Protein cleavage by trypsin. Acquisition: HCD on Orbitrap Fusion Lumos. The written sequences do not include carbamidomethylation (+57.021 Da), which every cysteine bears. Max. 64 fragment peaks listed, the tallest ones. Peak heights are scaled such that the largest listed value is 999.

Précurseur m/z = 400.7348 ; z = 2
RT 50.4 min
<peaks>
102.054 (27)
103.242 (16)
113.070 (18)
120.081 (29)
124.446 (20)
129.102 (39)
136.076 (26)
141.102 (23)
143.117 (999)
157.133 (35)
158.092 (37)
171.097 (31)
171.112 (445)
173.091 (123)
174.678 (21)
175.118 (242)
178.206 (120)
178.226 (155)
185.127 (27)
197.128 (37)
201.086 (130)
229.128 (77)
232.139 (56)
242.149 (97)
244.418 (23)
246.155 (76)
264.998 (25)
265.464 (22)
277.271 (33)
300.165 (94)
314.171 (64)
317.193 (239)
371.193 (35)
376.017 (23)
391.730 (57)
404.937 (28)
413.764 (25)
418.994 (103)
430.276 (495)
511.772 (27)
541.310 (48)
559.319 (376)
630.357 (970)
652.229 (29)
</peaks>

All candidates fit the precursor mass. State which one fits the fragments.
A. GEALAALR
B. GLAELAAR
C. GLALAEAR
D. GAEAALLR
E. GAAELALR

GLAELAAR, listed as B. The number of matched b and y ions is 3 for A, 9 for B, 6 for C, 1 for D and 1 for E.

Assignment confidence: 99%
Assigned peaks:
175.118  y1
246.155  y2
317.193  y3
430.276  y4
559.319  y5
630.357  y6
171.112  b2
242.149  b3
371.193  b4
158.092  y1-17
229.128  y2-17
300.165  y3-17
541.310  y5-18
143.117  a2
391.730  p-18^2
157.133  internal LA-28
173.091  internal AE-28
185.127  internal LA
201.086  internal AE
314.171  internal LAE
102.054  imm. E